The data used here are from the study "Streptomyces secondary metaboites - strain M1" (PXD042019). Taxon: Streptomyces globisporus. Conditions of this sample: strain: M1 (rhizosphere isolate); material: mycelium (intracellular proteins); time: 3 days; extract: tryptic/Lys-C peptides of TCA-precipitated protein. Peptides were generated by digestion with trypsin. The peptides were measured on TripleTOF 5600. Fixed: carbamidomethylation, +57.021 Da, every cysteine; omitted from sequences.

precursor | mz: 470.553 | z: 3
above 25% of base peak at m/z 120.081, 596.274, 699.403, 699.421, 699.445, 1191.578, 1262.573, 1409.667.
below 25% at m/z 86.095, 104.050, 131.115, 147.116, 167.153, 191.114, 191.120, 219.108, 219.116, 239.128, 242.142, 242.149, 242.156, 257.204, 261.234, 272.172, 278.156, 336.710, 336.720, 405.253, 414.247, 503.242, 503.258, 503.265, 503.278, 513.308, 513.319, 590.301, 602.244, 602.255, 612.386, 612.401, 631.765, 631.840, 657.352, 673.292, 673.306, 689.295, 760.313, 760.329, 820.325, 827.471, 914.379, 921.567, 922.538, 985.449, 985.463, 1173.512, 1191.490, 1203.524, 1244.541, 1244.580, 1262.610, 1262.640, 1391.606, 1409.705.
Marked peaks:
  278.156 y2
  503.265 y4
  596.274 y10++
  1262.573 y11
  219.116 b2
  590.301 b5
  1173.512 y10-H2O
  1244.580 y11-H2O
  191.120 a2
  104.050 imm(M)
  120.081 imm(F)
Proposed peptide: FASRQDDSPQMK (fairly confident)
Mods: none
Calculated monoisotopic mass: 1408.6405 Da
Share of listed intensity explained: 33%
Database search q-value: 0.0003
Protein match: 6-phosphogluconate dehydrogenase, decarboxylating (EC) (gnd, A0A2U8NPC5)
Organism: Streptomyces globisporus
Neutral mass: 1408.637 Da
Order not shown by the fragments: S3-Q5, D6-S8, P9-Q10, M11-K12